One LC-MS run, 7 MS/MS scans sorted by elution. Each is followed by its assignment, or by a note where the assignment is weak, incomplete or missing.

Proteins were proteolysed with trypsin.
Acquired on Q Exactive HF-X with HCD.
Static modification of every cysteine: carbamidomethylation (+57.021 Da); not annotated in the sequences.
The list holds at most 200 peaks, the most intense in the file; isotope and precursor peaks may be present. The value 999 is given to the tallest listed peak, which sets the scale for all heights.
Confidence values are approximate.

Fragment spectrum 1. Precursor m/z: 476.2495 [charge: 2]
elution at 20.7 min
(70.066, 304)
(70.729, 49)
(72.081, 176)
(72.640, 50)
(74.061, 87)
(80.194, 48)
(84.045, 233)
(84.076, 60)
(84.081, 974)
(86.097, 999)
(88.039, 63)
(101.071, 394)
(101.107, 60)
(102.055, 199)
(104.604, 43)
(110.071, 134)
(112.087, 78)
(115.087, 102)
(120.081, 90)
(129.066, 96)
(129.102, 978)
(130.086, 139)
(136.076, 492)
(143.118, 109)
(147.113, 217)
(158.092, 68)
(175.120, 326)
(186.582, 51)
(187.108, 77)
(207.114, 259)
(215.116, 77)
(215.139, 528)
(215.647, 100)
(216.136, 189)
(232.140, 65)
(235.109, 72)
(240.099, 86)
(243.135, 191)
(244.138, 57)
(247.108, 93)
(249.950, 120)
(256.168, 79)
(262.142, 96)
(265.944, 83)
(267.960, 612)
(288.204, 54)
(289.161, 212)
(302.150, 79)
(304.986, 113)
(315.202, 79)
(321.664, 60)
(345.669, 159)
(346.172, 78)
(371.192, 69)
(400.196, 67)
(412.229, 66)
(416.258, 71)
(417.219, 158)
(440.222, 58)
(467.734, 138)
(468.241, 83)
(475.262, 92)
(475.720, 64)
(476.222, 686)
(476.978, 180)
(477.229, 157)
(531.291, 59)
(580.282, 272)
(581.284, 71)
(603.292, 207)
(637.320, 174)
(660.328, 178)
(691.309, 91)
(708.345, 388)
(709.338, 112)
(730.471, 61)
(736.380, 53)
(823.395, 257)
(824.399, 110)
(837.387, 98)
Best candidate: KYEDQIR (95%)
Fragment annotation: imm(L/I) (86.10); imm(K-NH3) (84.08); imm(Y) (136.08); imm(Q) (101.07); y1+ (175.12); y6+ (823.40); imm(E-H2O) (84.05); imm(E) (102.06); y5+ (660.33); p-NH3++ (467.73); y6+ isotope (824.40); imm(R-NH3) (112.09); y3+ (416.26); y1-NH3+ (158.09); imm(D) (88.04); y5-H2O++ (321.66); a1+ (101.11); y4+ (531.29); y2+ (288.20)

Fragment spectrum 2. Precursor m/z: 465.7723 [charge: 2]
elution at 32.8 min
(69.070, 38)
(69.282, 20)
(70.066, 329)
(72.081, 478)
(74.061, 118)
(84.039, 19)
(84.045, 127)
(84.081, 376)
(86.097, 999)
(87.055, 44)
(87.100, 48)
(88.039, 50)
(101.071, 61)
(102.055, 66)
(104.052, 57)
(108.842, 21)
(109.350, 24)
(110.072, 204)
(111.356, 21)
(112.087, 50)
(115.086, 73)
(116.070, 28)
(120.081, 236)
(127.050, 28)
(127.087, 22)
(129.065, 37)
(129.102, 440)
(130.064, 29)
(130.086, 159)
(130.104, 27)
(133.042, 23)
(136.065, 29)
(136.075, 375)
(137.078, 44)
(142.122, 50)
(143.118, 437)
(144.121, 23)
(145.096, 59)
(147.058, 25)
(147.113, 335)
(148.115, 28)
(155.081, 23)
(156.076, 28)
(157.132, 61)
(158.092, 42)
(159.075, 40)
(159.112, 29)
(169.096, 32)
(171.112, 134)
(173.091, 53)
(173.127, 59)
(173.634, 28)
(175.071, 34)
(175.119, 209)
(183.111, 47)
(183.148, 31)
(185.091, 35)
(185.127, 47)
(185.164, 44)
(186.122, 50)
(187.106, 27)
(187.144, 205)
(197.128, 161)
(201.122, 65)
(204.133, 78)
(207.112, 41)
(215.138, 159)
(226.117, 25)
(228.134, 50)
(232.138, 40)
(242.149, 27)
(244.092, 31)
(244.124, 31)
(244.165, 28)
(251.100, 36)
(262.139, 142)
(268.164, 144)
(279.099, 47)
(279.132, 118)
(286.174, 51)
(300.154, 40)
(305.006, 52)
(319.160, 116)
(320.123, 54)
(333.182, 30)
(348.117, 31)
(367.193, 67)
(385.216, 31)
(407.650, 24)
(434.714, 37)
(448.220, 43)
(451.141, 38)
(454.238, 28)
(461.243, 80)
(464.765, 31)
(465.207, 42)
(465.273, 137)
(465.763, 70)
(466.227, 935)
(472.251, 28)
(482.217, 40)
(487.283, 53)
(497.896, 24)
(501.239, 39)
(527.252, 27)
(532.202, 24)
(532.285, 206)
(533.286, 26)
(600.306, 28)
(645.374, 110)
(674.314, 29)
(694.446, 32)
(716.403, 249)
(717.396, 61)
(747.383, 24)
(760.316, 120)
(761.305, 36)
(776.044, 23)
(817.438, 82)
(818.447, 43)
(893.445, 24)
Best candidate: ITAIATQGR (80%); or ITALATQGR (10%)
These differ only by I and L, which have the same mass.
Fragment annotation, assuming the first: imm(L/I) (86.10); y7+ (716.40); y1+ (175.12); y5+ (532.29); a2+ (187.14); b2-H2O+ (197.13); b2+ (215.14); b3-H2O+ (268.16); imm(Q-NH3) (84.05); imm(T) (74.06); y6+ (645.37); y8+ (817.44); y4+ (461.24); imm(Q) (101.07); b3+ (286.17); imm(R-NH3) (112.09); imm(L/I) isotope (87.10); y8+ isotope (818.45); y1-NH3+ (158.09); y2+ (232.14); y5+ isotope (533.29)

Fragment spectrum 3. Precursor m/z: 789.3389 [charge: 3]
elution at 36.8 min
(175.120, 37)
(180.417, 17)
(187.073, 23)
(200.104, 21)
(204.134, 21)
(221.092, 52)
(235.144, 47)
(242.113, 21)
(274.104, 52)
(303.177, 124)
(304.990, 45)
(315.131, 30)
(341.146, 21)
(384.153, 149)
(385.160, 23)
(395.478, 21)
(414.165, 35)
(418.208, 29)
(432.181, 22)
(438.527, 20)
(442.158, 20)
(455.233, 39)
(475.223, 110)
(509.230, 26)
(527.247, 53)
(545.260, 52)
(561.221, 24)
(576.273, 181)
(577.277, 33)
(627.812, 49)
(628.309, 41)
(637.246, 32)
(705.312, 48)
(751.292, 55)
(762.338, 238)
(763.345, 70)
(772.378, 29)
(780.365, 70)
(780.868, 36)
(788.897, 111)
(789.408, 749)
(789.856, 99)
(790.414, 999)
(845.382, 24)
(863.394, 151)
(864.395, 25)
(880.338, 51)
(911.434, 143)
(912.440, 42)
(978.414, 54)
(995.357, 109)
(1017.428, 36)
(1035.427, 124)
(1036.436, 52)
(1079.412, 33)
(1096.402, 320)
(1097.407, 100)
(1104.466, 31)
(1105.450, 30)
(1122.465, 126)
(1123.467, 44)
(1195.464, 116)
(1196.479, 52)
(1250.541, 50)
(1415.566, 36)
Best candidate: unidentified

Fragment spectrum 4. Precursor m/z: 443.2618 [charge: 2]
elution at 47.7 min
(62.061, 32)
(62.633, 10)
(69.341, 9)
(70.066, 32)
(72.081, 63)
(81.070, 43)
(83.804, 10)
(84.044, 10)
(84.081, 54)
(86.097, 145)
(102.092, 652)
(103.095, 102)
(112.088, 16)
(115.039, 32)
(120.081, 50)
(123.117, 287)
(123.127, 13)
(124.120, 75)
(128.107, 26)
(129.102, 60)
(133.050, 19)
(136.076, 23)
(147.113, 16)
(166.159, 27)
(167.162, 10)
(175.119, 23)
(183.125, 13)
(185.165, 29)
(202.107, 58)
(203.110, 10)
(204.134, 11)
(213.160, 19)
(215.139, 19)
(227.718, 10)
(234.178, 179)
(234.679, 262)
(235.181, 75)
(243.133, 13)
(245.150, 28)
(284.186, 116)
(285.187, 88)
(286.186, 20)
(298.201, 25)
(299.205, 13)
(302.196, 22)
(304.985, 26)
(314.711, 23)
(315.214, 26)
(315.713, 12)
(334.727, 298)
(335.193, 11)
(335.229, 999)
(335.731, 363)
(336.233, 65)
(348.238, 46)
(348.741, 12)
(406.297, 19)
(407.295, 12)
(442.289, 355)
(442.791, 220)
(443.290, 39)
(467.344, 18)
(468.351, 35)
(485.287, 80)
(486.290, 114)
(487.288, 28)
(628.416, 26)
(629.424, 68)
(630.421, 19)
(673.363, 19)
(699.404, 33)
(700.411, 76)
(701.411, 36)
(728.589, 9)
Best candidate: no peptide assigned

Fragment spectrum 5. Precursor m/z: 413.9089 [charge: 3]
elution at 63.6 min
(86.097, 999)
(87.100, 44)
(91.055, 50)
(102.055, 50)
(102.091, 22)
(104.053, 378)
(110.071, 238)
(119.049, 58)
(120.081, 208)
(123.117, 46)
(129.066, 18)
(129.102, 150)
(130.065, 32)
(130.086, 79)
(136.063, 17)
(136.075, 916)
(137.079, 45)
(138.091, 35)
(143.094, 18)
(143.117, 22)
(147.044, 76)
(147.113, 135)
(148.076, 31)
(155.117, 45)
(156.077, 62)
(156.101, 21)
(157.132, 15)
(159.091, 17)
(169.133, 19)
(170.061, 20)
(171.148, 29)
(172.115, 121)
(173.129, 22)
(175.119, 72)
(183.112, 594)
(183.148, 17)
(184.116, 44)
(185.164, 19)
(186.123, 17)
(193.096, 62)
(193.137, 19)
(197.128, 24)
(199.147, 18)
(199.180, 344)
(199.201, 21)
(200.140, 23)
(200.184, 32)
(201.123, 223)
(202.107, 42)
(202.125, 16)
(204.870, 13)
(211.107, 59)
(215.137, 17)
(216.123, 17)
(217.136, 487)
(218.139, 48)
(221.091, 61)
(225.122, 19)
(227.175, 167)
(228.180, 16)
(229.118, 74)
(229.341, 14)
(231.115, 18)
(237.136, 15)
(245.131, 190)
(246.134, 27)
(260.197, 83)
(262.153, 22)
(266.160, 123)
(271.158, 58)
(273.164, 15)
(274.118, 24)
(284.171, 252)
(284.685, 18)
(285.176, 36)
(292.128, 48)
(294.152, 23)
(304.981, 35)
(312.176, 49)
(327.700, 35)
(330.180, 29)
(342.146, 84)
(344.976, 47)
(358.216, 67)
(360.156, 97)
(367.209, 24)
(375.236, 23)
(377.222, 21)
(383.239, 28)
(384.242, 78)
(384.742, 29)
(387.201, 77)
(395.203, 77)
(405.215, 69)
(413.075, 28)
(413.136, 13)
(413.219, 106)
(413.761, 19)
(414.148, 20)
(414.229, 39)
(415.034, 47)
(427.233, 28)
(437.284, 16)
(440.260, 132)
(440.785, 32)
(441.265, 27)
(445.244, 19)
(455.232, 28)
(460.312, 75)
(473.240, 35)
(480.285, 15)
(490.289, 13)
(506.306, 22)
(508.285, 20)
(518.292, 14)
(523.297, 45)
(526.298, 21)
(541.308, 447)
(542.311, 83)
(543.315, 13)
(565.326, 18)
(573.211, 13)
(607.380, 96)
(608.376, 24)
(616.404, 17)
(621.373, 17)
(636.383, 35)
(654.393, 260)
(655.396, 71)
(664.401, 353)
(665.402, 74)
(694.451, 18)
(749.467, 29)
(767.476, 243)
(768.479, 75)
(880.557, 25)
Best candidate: SNGTIIIHKEK (20%); or SNGTIIHIKEK (5%)
Two adjacent residues could be the other way round.
Fragment annotation, assuming the first: imm(L/I) (86.10); y4+ (541.31); y5+ (654.39); y6+ (767.48); imm(H) (110.07); y1-H2O+ (129.10); y1+ (147.11); y4+ isotope (542.31); y1-NH3+ (130.09); y6++ (384.24); HKE internal (395.20); y6+ isotope (768.48); y5+ isotope (655.40); y4++ (271.16); imm(E) (102.06); y4-H2O+ (523.30); imm(L/I) isotope (87.10); y5++ (327.70); b5+ (473.24); y5-H2O+ (636.38); y2-NH3++ (130.07); y7++ (440.79); y6++ isotope (384.74); y6-H2O+ (749.47); y7+ (880.56); y6-H2O++ (375.24); y4-H2O++ (262.15); IHKE internal (508.29); y4+ 2nd isotope (543.32)

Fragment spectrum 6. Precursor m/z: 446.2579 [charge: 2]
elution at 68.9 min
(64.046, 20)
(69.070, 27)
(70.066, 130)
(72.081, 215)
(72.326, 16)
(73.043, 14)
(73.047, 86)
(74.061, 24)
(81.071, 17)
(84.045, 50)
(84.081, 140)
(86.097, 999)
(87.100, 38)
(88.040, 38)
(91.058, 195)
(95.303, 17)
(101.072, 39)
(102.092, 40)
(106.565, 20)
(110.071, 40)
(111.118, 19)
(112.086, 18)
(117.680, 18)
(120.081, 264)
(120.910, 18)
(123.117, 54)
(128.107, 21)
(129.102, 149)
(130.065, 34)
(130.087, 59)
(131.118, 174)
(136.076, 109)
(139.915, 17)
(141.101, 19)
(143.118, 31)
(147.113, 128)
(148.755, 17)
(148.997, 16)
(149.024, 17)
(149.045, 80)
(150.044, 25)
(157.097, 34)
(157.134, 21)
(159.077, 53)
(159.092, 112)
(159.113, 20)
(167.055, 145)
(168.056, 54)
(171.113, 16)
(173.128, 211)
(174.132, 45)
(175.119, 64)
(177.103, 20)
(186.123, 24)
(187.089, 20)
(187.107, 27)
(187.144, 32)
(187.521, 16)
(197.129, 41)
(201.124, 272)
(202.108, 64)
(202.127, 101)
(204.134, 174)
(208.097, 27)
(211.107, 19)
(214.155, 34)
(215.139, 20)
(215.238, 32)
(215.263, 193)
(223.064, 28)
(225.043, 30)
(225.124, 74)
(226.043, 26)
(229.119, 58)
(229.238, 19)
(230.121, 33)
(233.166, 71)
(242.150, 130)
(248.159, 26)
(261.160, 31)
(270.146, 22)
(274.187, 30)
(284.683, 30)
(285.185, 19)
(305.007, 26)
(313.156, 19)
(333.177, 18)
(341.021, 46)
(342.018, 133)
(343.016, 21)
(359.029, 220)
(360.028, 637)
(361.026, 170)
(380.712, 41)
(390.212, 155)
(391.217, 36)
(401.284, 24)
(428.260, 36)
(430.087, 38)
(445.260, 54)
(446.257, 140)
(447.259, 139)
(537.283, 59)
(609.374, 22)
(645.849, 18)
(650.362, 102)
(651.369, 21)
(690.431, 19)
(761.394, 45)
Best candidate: LQIFWGK (85%)
Fragment annotation: imm(L/I) (86.10); imm(F) (120.08); y2+ (204.13); y3+ (390.21); y1-H2O+ (129.10); imm(K-NH3) (84.08); p++ (446.26); b2+ (242.15); y1+ (147.11); imm(W) (159.09); y5+ (650.36); b2-NH3+ (225.12); y4+ (537.28); y1-NH3+ (130.09); imm(Q-NH3) (84.05); y6-NH3+ (761.39); imm(Q) (101.07); imm(L/I) isotope (87.10); y3+ isotope (391.22); a2+ (214.16); y2-NH3+ (187.11); y2-H2O+ (186.12); y5+ isotope (651.37)

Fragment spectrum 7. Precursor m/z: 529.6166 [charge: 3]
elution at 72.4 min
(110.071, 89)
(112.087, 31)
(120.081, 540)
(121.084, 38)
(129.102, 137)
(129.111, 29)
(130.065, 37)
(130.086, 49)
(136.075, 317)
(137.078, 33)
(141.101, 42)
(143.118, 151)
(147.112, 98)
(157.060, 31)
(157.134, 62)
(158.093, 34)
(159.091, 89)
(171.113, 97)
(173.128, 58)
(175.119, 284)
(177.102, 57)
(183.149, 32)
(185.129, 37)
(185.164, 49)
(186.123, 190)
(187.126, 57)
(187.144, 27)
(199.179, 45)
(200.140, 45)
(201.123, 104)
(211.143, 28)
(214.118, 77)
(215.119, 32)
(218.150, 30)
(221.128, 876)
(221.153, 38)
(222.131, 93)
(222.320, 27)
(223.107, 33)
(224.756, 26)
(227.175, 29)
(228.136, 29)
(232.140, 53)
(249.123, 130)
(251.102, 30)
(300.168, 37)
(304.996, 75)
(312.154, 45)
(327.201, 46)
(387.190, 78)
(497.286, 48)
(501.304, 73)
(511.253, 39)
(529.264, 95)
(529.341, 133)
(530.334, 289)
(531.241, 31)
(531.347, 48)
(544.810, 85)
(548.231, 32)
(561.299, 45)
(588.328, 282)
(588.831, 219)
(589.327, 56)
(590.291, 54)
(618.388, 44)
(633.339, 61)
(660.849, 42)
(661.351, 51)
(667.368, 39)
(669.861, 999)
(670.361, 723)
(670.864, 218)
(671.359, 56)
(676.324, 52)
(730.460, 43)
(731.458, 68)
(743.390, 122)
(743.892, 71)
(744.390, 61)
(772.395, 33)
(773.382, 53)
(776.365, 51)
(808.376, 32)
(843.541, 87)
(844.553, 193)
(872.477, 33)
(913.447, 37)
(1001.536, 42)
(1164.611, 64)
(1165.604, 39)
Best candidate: TFYSSLVRPVFDR (95%)
Fragment annotation: y11++ (669.86); a2+ (221.13); y11++ isotope (670.36); imm(F) (120.08); imm(Y) (136.08); y1+ (175.12); y10++ (588.33); y10++ isotope (588.83); y11++ 2nd isotope (670.86); b2+ (249.12); y12++ (743.39); SL internal (201.12); a2+ isotope (222.13); y9++ (544.81); y8++ (501.30); y12++ isotope (743.89); y12++ 2nd isotope (744.39); y5+ (633.34); SL-CO internal (173.13); y10++ 2nd isotope (589.33); y11-NH3++ (661.35); y11-H2O++ (660.85); imm(F) isotope (121.08); y1-NH3+ (158.09); y6-NH3+ (772.40); YS-CO internal (223.11); imm(Y) isotope (137.08); imm(R-NH3) (112.09); YS internal (251.10)